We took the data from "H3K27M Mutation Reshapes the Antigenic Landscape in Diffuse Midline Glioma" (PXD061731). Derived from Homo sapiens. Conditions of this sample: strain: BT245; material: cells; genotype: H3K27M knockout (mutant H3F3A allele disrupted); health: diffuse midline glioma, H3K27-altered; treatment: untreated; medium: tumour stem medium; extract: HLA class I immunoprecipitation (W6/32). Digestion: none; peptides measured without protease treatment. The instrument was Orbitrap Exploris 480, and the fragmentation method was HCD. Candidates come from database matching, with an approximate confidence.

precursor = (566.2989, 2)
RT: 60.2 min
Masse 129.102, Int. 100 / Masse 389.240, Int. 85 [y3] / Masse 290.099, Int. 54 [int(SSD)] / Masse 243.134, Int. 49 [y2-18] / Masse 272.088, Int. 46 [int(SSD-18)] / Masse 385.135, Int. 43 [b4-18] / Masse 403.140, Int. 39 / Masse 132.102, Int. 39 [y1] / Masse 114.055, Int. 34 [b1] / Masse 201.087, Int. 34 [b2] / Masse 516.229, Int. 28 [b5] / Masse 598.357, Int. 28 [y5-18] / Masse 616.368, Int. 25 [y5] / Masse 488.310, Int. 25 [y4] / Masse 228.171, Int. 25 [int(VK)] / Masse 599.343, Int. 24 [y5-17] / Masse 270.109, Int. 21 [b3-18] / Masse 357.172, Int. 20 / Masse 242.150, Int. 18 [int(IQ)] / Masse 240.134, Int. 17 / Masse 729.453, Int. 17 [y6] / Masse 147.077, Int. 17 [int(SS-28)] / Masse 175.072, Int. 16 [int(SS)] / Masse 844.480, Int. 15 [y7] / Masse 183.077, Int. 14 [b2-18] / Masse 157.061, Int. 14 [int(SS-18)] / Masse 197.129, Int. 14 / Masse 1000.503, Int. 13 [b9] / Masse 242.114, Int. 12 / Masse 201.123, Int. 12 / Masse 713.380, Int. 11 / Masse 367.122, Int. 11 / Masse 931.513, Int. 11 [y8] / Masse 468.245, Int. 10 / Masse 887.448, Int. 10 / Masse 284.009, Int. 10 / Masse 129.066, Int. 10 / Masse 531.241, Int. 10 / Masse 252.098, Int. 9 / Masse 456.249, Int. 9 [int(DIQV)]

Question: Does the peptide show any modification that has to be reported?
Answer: Yes. To be listed: acetylation on the N-terminus.

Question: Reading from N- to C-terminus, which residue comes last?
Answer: The residue is leucine or isoleucine (L/I).

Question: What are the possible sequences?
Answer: (+42.01)-ASSDIQVKEL, 99%

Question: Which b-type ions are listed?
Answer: b1, b2, b5 and b9.